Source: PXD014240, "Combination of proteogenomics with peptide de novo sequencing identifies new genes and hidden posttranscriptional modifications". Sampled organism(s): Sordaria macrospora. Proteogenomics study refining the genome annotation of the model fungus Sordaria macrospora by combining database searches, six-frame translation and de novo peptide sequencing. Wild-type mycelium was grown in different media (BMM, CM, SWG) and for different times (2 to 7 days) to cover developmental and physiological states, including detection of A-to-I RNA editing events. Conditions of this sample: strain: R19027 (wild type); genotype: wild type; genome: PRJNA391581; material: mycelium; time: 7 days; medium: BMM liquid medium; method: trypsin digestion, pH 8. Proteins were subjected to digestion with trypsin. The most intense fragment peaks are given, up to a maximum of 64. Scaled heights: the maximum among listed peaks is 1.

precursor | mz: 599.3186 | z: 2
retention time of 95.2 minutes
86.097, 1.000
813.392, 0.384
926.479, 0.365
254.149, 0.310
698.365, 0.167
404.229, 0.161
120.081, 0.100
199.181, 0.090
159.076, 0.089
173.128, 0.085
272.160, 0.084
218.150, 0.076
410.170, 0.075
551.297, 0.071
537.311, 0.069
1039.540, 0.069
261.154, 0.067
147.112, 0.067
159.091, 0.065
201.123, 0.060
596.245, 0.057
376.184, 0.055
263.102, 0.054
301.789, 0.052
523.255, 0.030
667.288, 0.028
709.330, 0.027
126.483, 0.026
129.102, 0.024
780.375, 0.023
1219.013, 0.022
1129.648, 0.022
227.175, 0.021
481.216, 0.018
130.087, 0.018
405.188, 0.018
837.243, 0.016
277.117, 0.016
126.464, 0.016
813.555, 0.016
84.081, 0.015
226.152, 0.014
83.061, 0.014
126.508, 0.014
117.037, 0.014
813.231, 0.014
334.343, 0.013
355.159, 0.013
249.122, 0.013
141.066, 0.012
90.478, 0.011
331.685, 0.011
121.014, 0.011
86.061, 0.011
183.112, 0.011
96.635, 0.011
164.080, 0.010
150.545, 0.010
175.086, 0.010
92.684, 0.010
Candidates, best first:
1) ASILDFFWAK | 99%
Modified residues: none
Elemental formula: C60H84N12O14
Calculated monoisotopic mass: 1196.6230 Da
Error: -0.3 ppm
Matched intensity: 80%
Bond coverage: 8 of 9
Protein: PIPK domain-containing protein (SMACR_05306, A0A8S8ZWK1)
Location: 318-327
Measured neutral mass: 1196.623 Da
Order not fixed by the main ion series: A1-S2
Ions assigned: {"y1": 147.112, "y2": 218.150, "y3": 404.229, "y4": 551.297, "y5": 698.365, "y6": 813.392, "y7": 926.479, "b2": 159.076, "b3": 272.160, "y1-H2O": 129.102, "y1-NH3": 130.087, "y2-NH3": 201.123, "b2-H2O": 141.066, "b3-H2O": 254.149, "internal IL-CO": 199.181, "internal IL": 227.175, "internal DF": 263.102, "internal LDF": 376.184, "internal FWA": 405.188, "internal DFF": 410.170, "internal LDFF": 523.255, "Imm-K-NH3": 84.081, "Imm-L/I": 86.097, "Imm-F": 120.081, "Imm-W": 159.091}